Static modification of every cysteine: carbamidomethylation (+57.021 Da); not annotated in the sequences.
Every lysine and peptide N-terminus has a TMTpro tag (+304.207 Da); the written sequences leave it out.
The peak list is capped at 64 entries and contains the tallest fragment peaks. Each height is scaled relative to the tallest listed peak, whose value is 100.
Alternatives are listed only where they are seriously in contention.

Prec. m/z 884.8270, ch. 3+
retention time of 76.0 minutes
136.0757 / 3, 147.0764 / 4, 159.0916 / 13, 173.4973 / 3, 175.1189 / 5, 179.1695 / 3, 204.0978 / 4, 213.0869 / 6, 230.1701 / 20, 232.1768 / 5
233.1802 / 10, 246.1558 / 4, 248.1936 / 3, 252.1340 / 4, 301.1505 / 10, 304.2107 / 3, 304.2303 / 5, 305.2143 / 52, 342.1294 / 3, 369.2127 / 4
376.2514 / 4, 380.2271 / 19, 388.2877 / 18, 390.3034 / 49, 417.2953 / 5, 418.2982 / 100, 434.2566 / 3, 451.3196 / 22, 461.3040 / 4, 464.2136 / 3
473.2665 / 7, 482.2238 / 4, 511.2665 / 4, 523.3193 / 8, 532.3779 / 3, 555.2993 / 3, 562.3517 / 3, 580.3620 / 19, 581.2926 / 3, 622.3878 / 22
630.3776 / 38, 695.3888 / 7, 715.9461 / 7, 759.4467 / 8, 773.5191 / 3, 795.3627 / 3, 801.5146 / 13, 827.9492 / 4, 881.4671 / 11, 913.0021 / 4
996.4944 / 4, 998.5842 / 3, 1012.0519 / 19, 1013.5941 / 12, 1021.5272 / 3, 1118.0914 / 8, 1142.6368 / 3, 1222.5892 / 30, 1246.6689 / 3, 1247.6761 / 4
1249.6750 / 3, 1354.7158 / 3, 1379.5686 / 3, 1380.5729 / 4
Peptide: IPDPTAVKPEDWDEK, probability 99%
Modified residues: only the fixed ones
Elemental formula: C102[13C]21H193N21[15N]6O36
Calculated mass: 2651.4628 Da
Error: -1.4 ppm
Share of listed intensity explained: 65%
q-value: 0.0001
Source protein: Calmegin (Clgn, D3ZFS2)
Location: 284-298
Protein's organism: Rattus norvegicus
Measured neutral mass: 2651.459 Da
Order not shown by the fragments: P2-D3, P4-T5, A6-V7, P9-E10
Ions assigned: 418.2982 is b1+, 305.2143 is cleaved tag, 390.3034 is a1+, 630.3776 is b3+, 1222.5892 is y7+, 451.3196 is y1+, 580.3620 is y2+, 1012.0519 is y12++, 801.5146 is int PTAVK, 159.0916 is Imm-W, 881.4671 is y4+, 1118.0914 is y14++, 695.3888 is y3+, 715.9461 is b8++, 213.0869 is int PD, 996.4944 is y5+, 827.9492 is y8++, 482.2238 is int PDPTA, 369.2127 is int PTAV, 913.0021 is y10++, 581.2926 is int PDPTAV, 562.3517 is y2-H2O+, 532.3779 is int VK, 342.1294 is int PED, 998.5842 is b7+

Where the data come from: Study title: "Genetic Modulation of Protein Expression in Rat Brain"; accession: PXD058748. In terms of species, the sample is from Rattus norvegicus. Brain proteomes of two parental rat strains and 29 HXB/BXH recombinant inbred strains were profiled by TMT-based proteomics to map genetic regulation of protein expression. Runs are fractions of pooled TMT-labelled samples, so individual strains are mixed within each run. The sample: material: whole brain. Peptides were produced with trypsin as the protease. Acquired on Orbitrap Fusion with HCD.